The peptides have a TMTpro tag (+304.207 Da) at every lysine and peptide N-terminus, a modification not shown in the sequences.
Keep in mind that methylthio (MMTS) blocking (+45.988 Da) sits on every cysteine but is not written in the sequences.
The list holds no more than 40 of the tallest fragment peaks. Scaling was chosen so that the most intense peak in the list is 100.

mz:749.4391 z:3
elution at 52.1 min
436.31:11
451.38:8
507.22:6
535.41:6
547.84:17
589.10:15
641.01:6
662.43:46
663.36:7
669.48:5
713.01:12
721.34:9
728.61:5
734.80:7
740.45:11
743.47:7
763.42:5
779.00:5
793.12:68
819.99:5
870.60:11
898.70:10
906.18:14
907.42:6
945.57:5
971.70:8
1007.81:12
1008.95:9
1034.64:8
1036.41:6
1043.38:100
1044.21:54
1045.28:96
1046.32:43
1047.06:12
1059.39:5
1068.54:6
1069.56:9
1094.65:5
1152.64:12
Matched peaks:
451.38	y(1)+ +K
662.43	y(3)+ +PN
1094.65	y(4)+ +K
547.84	y(4)++
641.01	y(6)++ +GE
669.48	y(7)++ +G
713.01	y(8)++ +S
763.42	y(9)++ +T
819.99	y(10)++ +L
870.60	y(11)++ +T
906.18	y(12)++ +A
436.31	b(1)+ +M
507.22	b(2)+ +A
721.34	b(4)+ +TL
1152.64	b(9)+
793.12	b(10)++ +K
898.70	b(12)++ +PN
743.47	prec-H2O+++
663.36	y(3)+ isotope
Suggested sequence: MATLTSGGEKPNK [99%]
Theoretical neutral mass: 2245.2922 Da
Share of listed intensity explained: 38%
Cleavages seen: 10 of 12
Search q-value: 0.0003
Stretches of unproven order: G8-E9, P11-N12

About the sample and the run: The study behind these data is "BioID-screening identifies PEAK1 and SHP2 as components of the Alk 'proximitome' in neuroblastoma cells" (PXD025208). Taxonomy: Homo sapiens. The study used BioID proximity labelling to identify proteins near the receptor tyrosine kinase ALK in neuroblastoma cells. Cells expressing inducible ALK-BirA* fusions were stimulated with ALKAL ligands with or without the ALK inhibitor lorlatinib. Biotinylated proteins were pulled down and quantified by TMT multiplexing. Conditions of this sample: strain: neuroblastoma cell line expressing inducible ALK-BirA*; material: cells; extract: streptavidin pull-down of biotinylated proteins. The digestion used trypsin. Spectra were acquired by CID fragmentation; the instrument was Orbitrap Fusion Lumos. Fragment tolerance: 0.5 m/z.